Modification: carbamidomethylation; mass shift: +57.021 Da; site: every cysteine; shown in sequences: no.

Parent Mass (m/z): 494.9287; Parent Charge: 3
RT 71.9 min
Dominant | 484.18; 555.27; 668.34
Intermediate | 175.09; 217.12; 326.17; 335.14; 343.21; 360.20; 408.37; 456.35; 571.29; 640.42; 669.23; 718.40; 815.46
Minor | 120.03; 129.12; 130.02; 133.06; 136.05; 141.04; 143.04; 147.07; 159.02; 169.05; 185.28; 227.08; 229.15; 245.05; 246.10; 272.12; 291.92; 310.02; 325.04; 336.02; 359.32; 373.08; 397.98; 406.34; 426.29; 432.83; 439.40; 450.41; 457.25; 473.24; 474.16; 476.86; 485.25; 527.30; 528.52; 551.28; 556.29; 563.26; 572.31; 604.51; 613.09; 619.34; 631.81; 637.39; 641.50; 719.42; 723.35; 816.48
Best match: RDPDALPFDLPAR (possible, 50%); RDPDAIPFDLPAR (possible, 50%)
Mass alone cannot separate the I and L versions.
Identified fragments, assuming the first: 175.09 -> y(1), 343.21 -> y(3), 456.35 -> y(4), 571.29 -> y(5), 718.40 -> y(6), 815.46 -> y(7), 408.37 -> y(7)++, 272.12 -> b(2), 484.18 -> b(4), 555.27 -> b(5), 668.34 -> b(6), 335.14 -> b(6)++, 619.34 -> b(11)++, 129.12 -> a(1), 527.30 -> a(5), 120.03 -> immonium F, 457.25 -> y(4) M+1, 485.25 -> b(4) M+1, 556.29 -> b(5) M+1, 572.31 -> y(5) M+1, 669.23 -> b(6) M+1, 719.42 -> y(6) M+1, 816.48 -> y(7) M+1

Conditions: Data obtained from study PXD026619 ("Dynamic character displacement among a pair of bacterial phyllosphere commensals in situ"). The study's record names Rhizobium sp. Leaf68 and Sphingomonas sp. Leaf257. Peptides were generated by digestion with trypsin. Which instrument and fragmentation? Orbitrap Fusion and HCD. Fragments were measured at unit resolution, so match them within 0.5 m/z.